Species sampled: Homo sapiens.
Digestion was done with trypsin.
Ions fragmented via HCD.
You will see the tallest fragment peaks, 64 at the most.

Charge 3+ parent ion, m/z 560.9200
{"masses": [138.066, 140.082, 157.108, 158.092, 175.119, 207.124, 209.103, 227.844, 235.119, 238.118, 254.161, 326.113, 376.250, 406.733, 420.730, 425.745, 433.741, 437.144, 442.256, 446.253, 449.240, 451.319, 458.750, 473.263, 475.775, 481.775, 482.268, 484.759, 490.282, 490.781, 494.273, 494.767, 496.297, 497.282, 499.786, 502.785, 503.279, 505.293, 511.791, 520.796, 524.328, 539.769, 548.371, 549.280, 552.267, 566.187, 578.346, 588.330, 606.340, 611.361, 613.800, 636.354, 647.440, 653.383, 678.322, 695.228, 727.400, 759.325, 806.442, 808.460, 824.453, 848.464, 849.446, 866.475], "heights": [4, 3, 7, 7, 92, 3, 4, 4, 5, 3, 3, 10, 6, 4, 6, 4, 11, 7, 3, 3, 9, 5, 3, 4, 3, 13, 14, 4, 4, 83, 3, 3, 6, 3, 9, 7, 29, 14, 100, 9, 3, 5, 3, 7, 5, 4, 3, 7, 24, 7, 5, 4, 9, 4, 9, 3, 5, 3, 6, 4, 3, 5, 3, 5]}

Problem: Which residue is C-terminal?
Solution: Residue: arginine (R).

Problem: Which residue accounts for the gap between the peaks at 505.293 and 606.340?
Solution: Gap of 101.047 observed, consistent with residue mass 101.048 for threonine (T).

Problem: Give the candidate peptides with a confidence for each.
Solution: (tmtpro)-AETPHGAEEEC(triox)R
Confidence: 0.90

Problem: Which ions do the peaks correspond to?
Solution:
157.11 y1-H2O
158.09 y1-NH3
175.12 y1
326.11 y2
376.25 b1
420.73 b5++
437.14 y3-H2O
449.24 b6++
484.76 b7++
505.29 b2
549.28 b8++
566.19 y4-H2O
578.35 a3
588.33 b3-H2O
606.34 b3
613.80 b9++
678.32 b10++
695.23 y5-H2O

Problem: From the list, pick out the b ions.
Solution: b1, b2, b3, b5, b6, b7, b8, b9 and b10.

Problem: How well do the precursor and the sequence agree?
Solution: Expected m/z 560.9200; deviation 0.0 ppm.

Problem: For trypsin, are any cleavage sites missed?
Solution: Count: 0.